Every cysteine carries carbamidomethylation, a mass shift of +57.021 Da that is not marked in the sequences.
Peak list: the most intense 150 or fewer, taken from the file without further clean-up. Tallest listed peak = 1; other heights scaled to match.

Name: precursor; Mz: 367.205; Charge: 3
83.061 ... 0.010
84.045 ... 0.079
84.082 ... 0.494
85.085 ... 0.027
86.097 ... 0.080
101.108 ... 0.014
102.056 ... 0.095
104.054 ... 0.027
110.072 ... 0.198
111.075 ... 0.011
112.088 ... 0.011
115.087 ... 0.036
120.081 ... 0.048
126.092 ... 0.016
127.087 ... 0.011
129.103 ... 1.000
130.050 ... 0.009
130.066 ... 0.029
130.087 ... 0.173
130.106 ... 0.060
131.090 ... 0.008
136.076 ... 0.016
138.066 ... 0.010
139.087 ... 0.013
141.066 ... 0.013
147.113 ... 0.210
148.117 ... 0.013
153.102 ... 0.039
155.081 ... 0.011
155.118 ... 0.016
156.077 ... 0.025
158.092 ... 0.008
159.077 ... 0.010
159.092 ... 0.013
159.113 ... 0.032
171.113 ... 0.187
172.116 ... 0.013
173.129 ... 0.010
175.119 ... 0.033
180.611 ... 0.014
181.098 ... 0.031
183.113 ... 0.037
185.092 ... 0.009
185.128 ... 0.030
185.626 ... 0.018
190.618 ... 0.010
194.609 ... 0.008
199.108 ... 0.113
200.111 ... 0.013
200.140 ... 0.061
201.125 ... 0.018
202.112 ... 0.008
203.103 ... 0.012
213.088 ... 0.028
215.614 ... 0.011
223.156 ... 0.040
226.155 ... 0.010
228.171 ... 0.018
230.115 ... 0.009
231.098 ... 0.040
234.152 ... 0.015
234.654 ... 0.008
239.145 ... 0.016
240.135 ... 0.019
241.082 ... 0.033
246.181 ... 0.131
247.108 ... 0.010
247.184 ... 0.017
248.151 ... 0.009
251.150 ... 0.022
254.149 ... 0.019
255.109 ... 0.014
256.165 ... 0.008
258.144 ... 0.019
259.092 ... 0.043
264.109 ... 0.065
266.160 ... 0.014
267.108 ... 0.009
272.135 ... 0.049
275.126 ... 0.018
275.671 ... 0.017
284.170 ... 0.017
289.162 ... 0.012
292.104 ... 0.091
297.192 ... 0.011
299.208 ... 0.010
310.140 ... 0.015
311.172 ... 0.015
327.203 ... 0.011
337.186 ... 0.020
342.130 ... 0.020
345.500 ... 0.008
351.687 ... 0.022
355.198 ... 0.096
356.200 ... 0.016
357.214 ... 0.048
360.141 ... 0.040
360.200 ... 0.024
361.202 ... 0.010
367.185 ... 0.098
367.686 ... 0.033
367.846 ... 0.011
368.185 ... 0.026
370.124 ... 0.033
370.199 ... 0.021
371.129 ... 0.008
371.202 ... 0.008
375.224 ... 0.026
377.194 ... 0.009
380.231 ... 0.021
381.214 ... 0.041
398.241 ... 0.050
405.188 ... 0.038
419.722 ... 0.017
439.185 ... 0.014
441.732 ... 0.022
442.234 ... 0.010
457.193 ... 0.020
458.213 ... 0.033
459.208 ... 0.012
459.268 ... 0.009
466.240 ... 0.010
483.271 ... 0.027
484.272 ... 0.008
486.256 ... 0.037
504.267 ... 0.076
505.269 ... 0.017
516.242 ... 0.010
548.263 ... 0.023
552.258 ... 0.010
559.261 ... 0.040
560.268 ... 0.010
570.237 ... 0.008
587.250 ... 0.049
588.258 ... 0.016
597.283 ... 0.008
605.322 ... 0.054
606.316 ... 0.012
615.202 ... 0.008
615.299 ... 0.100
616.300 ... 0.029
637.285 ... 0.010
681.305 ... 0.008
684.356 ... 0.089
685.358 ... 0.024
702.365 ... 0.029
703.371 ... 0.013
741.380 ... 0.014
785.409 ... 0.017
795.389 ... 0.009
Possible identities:
1) AKPTPTEEVK | very high
PTMs: none | Chemical formula: C48H82N12O17 | Monoisotopic mass: 1098.5921 Da | Share of listed intensity explained: 51% | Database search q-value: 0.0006 | Precursor neutral mass: 1098.593 Da | Specificity: one end was not made by the enzyme | Residues the ladder does not order: A1-K2
Marked peaks: y1+ at 147.113 | y2+ at 246.181 | y3+ at 375.224 | y4+ at 504.267 | y6+ at 702.365 | y6++ at 351.687 | b2+ at 200.140 | b3+ at 297.192 | b4+ at 398.241 | b5++ at 248.151 | y1-H2O+ at 129.103 | y1-NH3+ at 130.087 | y2-H2O+ at 228.171 | y3-H2O+ at 357.214 | y4-H2O+ at 486.256 | y6-H2O+ at 684.356 | y7-H2O+ at 785.409 | y8-H2O++ at 441.732 | b2-NH3+ at 183.113 | b4-H2O+ at 380.231 | b4-NH3+ at 381.214 | b4-H2O++ at 190.618 | b5-H2O++ at 239.145 | int. KPT at 327.203 | int. TEE-H2O at 342.130 | int. TEE at 360.141 | int. PTEE at 457.193 | int. TEEV at 459.208 | immonium E-H2O at 84.045 | immonium K-NH3 at 84.082 | immonium K at 101.108 | immonium E at 102.056 | immonium K-NH3 isotope at 85.085 | y1-NH3+ isotope at 131.090 | y1+ isotope at 148.117 | y2+ isotope at 247.184 | y8-H2O++ isotope at 442.234 | y4+ isotope at 505.269 | y6-H2O+ isotope at 685.358 | y6+ isotope at 703.371

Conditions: Digested with trypsin. Precursors were fragmented using HCD.